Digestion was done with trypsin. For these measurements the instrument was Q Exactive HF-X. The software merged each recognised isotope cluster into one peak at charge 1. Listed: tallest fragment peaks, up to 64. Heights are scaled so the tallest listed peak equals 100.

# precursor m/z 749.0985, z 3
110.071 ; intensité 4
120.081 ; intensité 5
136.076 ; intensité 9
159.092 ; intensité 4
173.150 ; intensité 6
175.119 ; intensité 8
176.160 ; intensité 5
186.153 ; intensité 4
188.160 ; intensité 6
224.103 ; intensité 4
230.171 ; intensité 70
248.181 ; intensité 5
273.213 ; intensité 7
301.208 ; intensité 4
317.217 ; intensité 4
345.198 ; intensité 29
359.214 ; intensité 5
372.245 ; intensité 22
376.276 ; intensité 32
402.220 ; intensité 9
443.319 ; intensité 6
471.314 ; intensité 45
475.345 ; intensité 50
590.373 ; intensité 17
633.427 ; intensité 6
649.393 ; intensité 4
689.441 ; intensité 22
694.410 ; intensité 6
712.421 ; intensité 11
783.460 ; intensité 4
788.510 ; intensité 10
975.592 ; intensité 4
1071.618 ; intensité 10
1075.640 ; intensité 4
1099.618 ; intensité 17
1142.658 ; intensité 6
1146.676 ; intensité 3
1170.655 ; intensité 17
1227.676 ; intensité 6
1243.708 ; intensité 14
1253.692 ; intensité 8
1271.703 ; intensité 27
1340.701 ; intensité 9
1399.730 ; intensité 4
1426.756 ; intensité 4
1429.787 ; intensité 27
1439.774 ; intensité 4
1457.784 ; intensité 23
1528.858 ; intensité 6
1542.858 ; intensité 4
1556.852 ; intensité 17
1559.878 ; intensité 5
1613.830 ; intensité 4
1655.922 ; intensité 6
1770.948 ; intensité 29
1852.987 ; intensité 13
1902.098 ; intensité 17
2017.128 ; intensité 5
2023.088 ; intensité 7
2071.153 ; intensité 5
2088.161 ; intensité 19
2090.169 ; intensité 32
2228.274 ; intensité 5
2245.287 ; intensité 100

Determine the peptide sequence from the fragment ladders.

For precursor m/z 749.0985 and charge 3+: neutral mass 2244.274 Da.

Here is the y series, read from the C-terminus and starting from water plus a proton (19.018):
y1 376.276: +357.258 = K(+229.16)
y2 475.345: +99.069 = V
y3 590.373: +115.028 = D
y4 689.441: +99.068 = V
y5 788.510: +99.069 = V
y7 1075.640: +287.130 = a gap that may be M + R, or T + W (this step gives no order)
y8 1146.676: +71.036 = A
What remains between the final y ion and the whole peptide (MH+)? 1098.60 = a stretch that the mass alone does not identify

b ions: N-terminus first, starting mass one proton (1.007):
b1 345.198: +344.191 = D with the terminal +229.16
b2 402.220: +57.022 = G
b(n) 1099.618: +697.398 = a stretch that the mass alone does not identify
b(n) 1170.655: +71.037 = A
b(n) 1271.703: +101.048 = T
b(n) 1457.784: +186.081 = W
b(n) 1556.852: +99.068 = V
b(n) 1655.922: +99.070 = V
b(n) 1770.948: +115.026 = D
From the last b ion to the whole peptide (MH+, less water): 456.32 = a gap that may be K(+229.16) + V (this step gives no order)

Combined: (tmt)-DG{697.398}ATWVVDVK(tmt). These steps give only the mass of each gap.

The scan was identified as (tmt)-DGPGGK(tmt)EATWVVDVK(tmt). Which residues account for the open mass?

PGGK(tmt)E weighs 697.396, for the gap of 697.398.
Whole peptide: calculated 2244.272 Da, measured 2244.274.

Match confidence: 99%
Marked peaks:
y1: 376.276
y2: 475.345
y3: 590.373
y4: 689.441
y5: 788.510
y7: 1075.640
y8: 1146.676
b1: 345.198
b2: 402.220
b7: 1099.618
b8: 1170.655
b9: 1271.703
b10: 1457.784
b11: 1556.852
b12: 1655.922
b13: 1770.948
b9-H2O: 1253.692
b10-H2O: 1439.774
b14-NH3: 1852.987
a7: 1071.618
a8: 1142.658
a9: 1243.708
a10: 1429.787
a11: 1528.858
p: 2245.287
imm W: 159.092
whole tag: 230.171